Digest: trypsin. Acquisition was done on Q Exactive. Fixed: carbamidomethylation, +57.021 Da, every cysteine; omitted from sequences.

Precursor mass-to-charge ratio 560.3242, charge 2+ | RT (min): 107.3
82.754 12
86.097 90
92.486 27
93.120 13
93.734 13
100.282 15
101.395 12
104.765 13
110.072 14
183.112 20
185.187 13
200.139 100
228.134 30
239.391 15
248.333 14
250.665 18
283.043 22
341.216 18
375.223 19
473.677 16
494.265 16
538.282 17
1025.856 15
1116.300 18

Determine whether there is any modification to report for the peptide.
No.

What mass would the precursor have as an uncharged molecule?
The m/z less the proton mass (1.00728), all multiplied by 2, is 1118.634 Da.

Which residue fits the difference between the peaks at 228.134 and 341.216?
Measured gap 113.082 versus residue mass 113.084: a match to leucine or isoleucine (L/I).

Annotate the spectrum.
86.097: immonium L/I
200.139: a2
228.134: b2
341.216: b3
375.223: y3
538.282: y4

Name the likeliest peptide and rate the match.
NIILQYLDK, probability 0.99

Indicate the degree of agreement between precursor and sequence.
That is an error of +0.3 ppm, since the calculated m/z is 560.3241.

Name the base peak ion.
m/z 200.139: a2, the first 2 residues (NI), charge 1+, minus CO.

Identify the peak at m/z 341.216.
m/z 341.216 corresponds to b3, i.e. the first 3 residues (NII), charge 1+.

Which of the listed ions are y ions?
y3 and y4.